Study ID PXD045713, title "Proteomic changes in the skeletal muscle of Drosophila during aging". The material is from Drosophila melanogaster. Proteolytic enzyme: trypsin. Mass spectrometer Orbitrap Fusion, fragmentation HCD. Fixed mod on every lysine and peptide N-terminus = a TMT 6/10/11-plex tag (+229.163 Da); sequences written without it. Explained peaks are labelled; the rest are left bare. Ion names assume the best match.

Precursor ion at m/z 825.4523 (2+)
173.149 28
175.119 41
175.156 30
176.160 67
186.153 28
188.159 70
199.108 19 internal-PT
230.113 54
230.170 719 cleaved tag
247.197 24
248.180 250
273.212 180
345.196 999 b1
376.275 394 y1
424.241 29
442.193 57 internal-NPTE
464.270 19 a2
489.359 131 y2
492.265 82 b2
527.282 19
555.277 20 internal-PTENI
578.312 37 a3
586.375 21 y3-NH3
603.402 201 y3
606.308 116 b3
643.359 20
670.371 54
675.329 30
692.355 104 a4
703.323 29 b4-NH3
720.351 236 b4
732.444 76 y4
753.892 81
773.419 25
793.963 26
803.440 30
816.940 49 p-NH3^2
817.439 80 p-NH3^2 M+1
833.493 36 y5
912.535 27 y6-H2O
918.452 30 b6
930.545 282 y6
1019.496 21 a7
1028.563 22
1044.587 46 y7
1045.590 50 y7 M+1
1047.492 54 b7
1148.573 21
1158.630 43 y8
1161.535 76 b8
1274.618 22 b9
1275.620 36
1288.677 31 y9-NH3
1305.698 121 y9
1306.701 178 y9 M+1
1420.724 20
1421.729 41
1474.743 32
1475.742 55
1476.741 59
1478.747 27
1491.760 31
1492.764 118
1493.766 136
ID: DFNNPTENIK - 99%
Modified residues: only the fixed ones; Theoretical neutral mass: 1648.8826 Da; Error: +4.5 ppm; Explained intensity: 72%; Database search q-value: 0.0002; From protein: General odorant-binding protein 56a (Obp56a, Q9V8Y2); Protein's organism: Drosophila melanogaster; Observed mass: 1648.890 Da; Stretches of unproven order: none